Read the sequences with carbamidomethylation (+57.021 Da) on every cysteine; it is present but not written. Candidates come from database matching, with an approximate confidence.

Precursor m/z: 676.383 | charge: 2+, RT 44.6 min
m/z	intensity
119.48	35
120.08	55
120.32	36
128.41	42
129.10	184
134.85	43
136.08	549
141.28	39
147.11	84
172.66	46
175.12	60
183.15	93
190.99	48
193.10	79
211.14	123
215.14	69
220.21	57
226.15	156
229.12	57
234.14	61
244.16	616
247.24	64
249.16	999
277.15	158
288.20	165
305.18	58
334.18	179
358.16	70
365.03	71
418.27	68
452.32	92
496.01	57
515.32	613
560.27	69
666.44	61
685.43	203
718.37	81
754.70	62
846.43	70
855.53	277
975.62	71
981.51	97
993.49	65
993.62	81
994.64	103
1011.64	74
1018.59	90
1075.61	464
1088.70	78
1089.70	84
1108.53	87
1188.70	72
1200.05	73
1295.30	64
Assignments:
mz,ion
147.11,y1+
234.14,y2+
305.18,y3+
418.27,y4+
515.32,y5+
685.43,y7+
855.53,y9+
1018.59,y10+
1075.61,y11+
1188.70,y12+
277.15,b2+
334.18,b3+
129.10,y1-H2O+
249.16,a2+
183.15,internal-LP-CO
211.14,internal-LP
136.08,imm(Y)
Top candidate: YIGYGLGLPLASK
Estimated confidence: high
Theoretical neutral mass: 1350.7547 Da; Share of listed intensity explained: 57%; Bonds covered: 10 of 12; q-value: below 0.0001; Protein: histidine kinase (Fjoh_3399, A5FEG2); Location: 413-425; Organism: Flavobacterium johnsoniae; Observed mass: 1350.751 Da; Residues the ladder does not order: G5-L6, G7-L8

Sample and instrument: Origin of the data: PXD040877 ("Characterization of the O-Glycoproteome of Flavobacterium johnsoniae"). Organism: Flavobacterium johnsoniae UW101. Recorded for this sample: strain: UW101; extract: SDS-PAGE gel bands, trypsin digest. The enzyme used for digestion was trypsin. Measurements were performed with Orbitrap Fusion Lumos as the instrument.